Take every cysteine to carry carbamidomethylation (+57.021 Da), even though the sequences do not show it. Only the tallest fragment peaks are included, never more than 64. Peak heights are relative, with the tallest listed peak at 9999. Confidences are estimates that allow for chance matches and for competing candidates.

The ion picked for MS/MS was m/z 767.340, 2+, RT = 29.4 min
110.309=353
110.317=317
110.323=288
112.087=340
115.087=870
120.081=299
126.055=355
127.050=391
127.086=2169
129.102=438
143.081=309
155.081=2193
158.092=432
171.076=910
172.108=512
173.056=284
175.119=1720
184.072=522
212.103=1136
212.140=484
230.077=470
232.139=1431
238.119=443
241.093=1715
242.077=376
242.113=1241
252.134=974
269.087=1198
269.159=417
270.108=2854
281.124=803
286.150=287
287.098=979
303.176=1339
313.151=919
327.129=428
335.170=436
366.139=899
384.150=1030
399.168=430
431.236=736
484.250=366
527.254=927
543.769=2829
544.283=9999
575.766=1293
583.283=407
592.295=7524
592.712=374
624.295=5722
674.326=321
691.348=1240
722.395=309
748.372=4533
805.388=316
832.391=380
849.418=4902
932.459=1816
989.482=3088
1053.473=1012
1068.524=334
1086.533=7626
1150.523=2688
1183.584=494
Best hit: GDGGPPGM[Oxidation]TGFP[Oxidation]GAAGR
How sure: 0.75
Not ruled out: GDGGPP[Oxidation]GMTGFP[Oxidation]GAAGR - 0.10
From protein: Collagen alpha-2(I) chain (COL1A2, P08123); Location: 778-794; Taxon: Homo sapiens; Observed mass: 1532.665 Da
Annotated peaks for the leading candidate: {"175.12": "y1 +R", "232.14": "y2 +G", "303.18": "y3 +A", "431.24": "y5 +GA", "544.28": "y6 +P[Oxidation]", "691.35": "y7 +F", "748.37": "y8 +G", "849.42": "y9 +T", "1053.47": "y11 +GM[Oxidation]", "1150.52": "y12 +P", "575.77": "y12^2", "624.30": "y13^2 +P", "173.06": "b2 +GD", "230.08": "b3 +G", "287.10": "b4 +G", "384.15": "b5 +P", "158.09": "y1-17", "286.15": "y3-17", "527.25": "y6-17", "674.33": "y7-17", "832.39": "y9-17", "932.46": "y10-64", "989.48": "y11-64", "1086.53": "y12-64", "543.77": "y12-64^2", "1183.58": "y13-64", "592.30": "y13-64^2", "269.09": "b4-18", "366.14": "b5-18", "115.09": "int(AA-28)", "127.09": "int(GP-28)", "143.08": "int(AA)", "155.08": "int(GP)", "171.08": "int(P[Oxidation]G)", "212.10": "int(GGP)", "242.11": "int(P[Oxidation]GA)", "252.13": "int(GPP)", "313.15": "int(P[Oxidation]GAA)", "327.13": "int(DGGP)", "399.17": "int(PPGM[Oxidation])", "112.09": "Imm-R-17", "120.08": "Imm-F"}

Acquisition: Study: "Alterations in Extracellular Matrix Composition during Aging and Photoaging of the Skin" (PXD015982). Sampled organism(s): Homo sapiens. The study examines how intrinsic aging and photoaging change the proteomic composition of the human dermal extracellular matrix. Skin from six donors in two groups (likely young and aged) was sampled at the hip, the inner arm (sun-protected) and the forearm (sun-exposed). Each sample was split into sequential cellular, soluble ECM and insoluble ECM fractions, which were analysed separately. Sample conditions: material: skin, inner arm (sun-protected). Protein digestion was performed with trypsin. Data were collected on LTQ Orbitrap Velos.